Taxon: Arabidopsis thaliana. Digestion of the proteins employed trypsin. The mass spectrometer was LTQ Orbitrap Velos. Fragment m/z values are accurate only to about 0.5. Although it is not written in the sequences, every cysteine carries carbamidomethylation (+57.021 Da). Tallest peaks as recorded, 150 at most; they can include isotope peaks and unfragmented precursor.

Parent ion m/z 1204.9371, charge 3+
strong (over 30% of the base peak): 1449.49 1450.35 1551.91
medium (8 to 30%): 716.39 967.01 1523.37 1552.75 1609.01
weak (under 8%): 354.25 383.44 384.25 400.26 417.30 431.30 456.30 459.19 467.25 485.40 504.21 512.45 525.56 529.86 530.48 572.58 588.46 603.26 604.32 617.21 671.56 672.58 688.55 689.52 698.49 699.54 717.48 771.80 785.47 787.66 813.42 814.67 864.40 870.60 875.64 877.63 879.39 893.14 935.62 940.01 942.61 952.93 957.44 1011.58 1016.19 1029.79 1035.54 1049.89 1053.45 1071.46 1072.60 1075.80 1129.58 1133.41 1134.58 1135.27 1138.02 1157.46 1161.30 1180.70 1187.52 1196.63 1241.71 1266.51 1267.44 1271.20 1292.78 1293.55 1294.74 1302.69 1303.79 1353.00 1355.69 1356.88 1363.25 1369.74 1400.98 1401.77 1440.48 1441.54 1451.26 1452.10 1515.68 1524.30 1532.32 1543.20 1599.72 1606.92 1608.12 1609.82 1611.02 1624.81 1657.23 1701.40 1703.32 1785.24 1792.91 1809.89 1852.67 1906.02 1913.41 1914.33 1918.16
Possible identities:
1) VLWIGFPPTATQCNDEQILHNAMILFGEIER	0.90
Modified residues: only the fixed ones | Elemental formula: C163H250N42O47S2 | Monoisotopic mass: 3611.7905 Da | Mass error: -0.3 ppm | Backbone bonds with an ion: 5 of 30 | Residues the ladder does not order: V1-L2, I4-F6, P8-F26, G27-R31
Peaks accounted for: 1449.49 y25++, 716.39 b6, 1072.60 y28+++, 1134.58 y29+++, 1608.12 y28++, 1400.98 y24++, 603.26 y5, 717.48 b6 13C, 698.49 b6-H2O, 604.32 y5 13C, 699.54 b6-H2O 13C